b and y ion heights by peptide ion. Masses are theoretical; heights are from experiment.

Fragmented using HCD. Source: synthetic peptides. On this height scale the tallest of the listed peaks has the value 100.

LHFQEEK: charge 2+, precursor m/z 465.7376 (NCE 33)
[147.1128, 45] y1
[251.1503, 72] b2
[276.1554, 14] y2
[398.2187, 15] b3
[409.1956, 100] y6 2+
[533.2566, 13] y4
[680.3250, 60] y5
[817.3839, 12] y6

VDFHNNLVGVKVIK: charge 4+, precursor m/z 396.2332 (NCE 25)
[147.1128, 23] y1
[215.1026, 9] b2
[244.1838, 2] y4 2+
[260.1969, 8] y2
[293.7180, 2] y5 2+
[322.2287, 17] y6 2+
[359.2653, 9] y3
[362.1711, 1] b3
[364.1616, 2] b6 2+
[371.7629, 14] y7 2+
[407.5873, 24] y11 3+
[420.7036, 2] b7 2+
[428.3049, 3] y8 2+
[456.6101, 37] y12 3+
[485.3264, 3] y9 2+
[487.3603, 12] y4
[494.9524, 100] y13 3+
[542.3478, 10] y10 2+
[586.4286, 5] y5
[610.8773, 20] y11 2+
[612.3302, 6] b11 2+
[643.4501, 98] y6
[661.8644, 1] b12 2+
[727.3158, 4] b6
[742.5186, 29] y7
[840.3999, 6] b7
[855.6026, 1] y8
[996.4897, 3] b9

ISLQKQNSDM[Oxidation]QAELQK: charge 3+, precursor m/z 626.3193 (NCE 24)
[147.1128, 11] y1
[201.1234, 38] b2
[275.1714, 7] y2
[314.2074, 2] b3
[358.7005, 1] y6 2+
[388.2554, 9] y3
[406.7349, 2] b7 2+
[432.2182, 11] y7 2+
[442.2660, 6] b4
[450.2509, 3] b8 2+
[489.7317, 5] y8 2+
[507.7644, 9] b9 2+
[517.2980, 10] y4
[533.2477, 5] y9 2+
[570.3610, 2] b5
[581.2820, 5] b10 2+
[588.3351, 17] y5
[590.2692, 3] y10 2+
[645.3113, 7] b11 2+
[654.2985, 3] y11 2+
[680.8299, 3] b12 2+
[698.4196, 3] b6
[716.3937, 11] y6
[718.3459, 32] y12 2+
[745.3512, 6] b13 2+
[782.3752, 37] y13 2+
[801.8932, 2] b14 2+
[812.4625, 4] b7
[838.9172, 73] y14 2+
[863.4291, 10] y7
[865.9225, 4] b15 2+
[882.4332, 100] y15 2+
[899.4945, 3] b8
[978.4561, 5] y8
[1014.5214, 3] b9
[1065.4882, 3] y9
[1161.5569, 1] b10
[1179.5310, 2] y10
[1307.5896, 2] y11
[1489.6952, 1] b13

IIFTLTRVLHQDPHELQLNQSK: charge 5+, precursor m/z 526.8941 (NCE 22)
[227.1754, 32] b2
[476.2463, 7] y4
[479.9453, 5] b12 3+
[557.9825, 2] b14 3+
[589.3304, 6] y5
[597.3173, 100] y10 2+
[600.9967, 5] b15 3+
[681.3776, 3] b17 3+
[681.6959, 6] y17 3+
[717.3890, 6] y6
[719.3906, 11] y18 3+
[753.0731, 9] y19 3+

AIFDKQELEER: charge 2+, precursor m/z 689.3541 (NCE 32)
[175.1190, 26] y1
[185.1284, 56] b2
[304.1616, 46] y2
[332.1969, 6] b3
[402.1983, 1] y6 2+
[433.2041, 16] y3
[447.2238, 7] b4
[466.2458, 40] y7 2+
[523.7593, 28] y8 2+
[546.2882, 32] y4
[575.3188, 3] b5
[597.2935, 100] y9 2+
[653.8355, 17] y10 2+
[675.3308, 58] y5
[703.3774, 9] b6
[803.3893, 90] y6
[832.4199, 4] b7
[931.4843, 49] y7
[945.5040, 2] b8
[1046.5112, 52] y8
[1074.5466, 2] b9
[1193.5797, 63] y9
[1203.5892, 1] b10
[1306.6637, 1] y10

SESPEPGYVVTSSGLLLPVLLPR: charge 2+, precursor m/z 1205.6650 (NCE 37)
[175.1190, 8] y1
[217.0819, 17] b2
[272.1717, 39] y2
[304.1139, 13] b3
[385.2558, 17] y3
[498.3398, 12] y4
[530.2093, 6] b5
[597.4083, 4] y5
[684.2835, 2] b7
[694.4610, 100] y6
[807.5451, 29] y7
[847.3469, 6] b8
[920.6292, 21] y8
[941.0640, 1] y18 2+
[946.4153, 5] b9
[1033.7133, 8] y9
[1045.4836, 1] b10
[1090.7346, 27] y10
[1177.7667, 27] y11
[1264.7987, 39] y12
[1365.8464, 68] y13
[1464.9148, 60] y14
[1563.9833, 32] y15
[1727.0465, 5] y16
[1784.0680, 5] y17
[1881.1208, 17] y18

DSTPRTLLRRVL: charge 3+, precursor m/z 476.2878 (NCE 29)
[132.1019, 49] y1
[203.0663, 100] b2
[435.7978, 21] y7 2+
[562.3748, 31] y9 2+
[598.8466, 14] b10 2+

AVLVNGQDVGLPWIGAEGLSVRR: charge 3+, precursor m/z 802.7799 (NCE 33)
[171.1128, 42] b2
[175.1190, 10] y1
[284.1969, 63] b3
[383.2653, 5] b4
[472.7672, 6] y9 2+
[670.8753, 36] y12 2+
[687.4260, 6] y6
[727.4174, 7] y13 2+
[755.9281, 47] y14 2+
[805.4623, 56] y15 2+
[862.9758, 36] y16 2+
[927.0051, 9] y17 2+
[955.5157, 50] y18 2+
[1012.5372, 100] y19 2+
[1062.0714, 38] y20 2+
[1118.6135, 17] y21 2+

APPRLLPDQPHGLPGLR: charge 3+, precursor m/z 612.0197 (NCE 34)
[169.0972, 12] b2
[175.1190, 37] y1
[288.2030, 3] y2
[324.7132, 4] b6 2+
[375.2245, 44] y7 2+
[422.2510, 6] b4
[423.7509, 37] y8 2+
[430.7531, 4] b8 2+
[442.2773, 44] y4
[487.7802, 4] y9 2+
[494.7823, 8] b9 2+
[535.3351, 4] b5
[543.3087, 4] b10 2+
[555.3613, 13] y5
[593.8200, 10] y11 2+
[611.8382, 62] b11 2+
[640.3489, 19] b12 2+
[648.4191, 33] b6
[650.3621, 6] y12 2+
[696.8909, 11] b13 2+
[749.4417, 48] y7
[773.9281, 8] b15 2+
[830.4701, 3] b16 2+
[833.4810, 32] y15 2+
[846.4944, 49] y8
[860.4988, 100] b8
[882.0074, 6] y16 2+
[974.5530, 4] y9
[988.5574, 72] b9
[1085.6102, 3] b10
[1089.5800, 4] y10
[1186.6327, 3] y11

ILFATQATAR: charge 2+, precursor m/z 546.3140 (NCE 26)
[175.1190, 2] y1
[227.1754, 61] b2
[246.1561, 2] y2
[273.6534, 1] y5 2+
[324.1772, 5] y6 2+
[347.2037, 5] y3
[359.6957, 1] y7 2+
[374.2438, 13] b3
[418.2408, 11] y4
[433.2299, 21] y8 2+
[445.2809, 4] b4
[489.7720, 7] y9 2+
[546.2994, 23] y5
[647.3471, 34] y6
[674.3872, 1] b6
[718.3842, 38] y7
[745.4243, 1] b7
[846.4720, 1] b8
[865.4526, 100] y8
[978.5367, 9] y9

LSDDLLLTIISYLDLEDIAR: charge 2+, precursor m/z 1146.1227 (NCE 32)
[175.1190, 16] y1
[201.1234, 9] b2
[246.1561, 3] y2
[316.1503, 3] b3
[359.2401, 26] y3
[431.1772, 41] b4
[474.2671, 13] y4
[544.2613, 41] b5
[603.3097, 7] y5
[657.3454, 27] b6
[716.3937, 47] y6
[770.4294, 7] b7
[831.4207, 16] y7
[871.4771, 8] b8
[944.5048, 24] y8
[1107.5681, 31] y9
[1194.6001, 81] y10
[1307.6842, 100] y11
[1420.7682, 43] y12
[1521.8159, 75] y13
[1634.9000, 39] y14
[1747.9840, 13] y15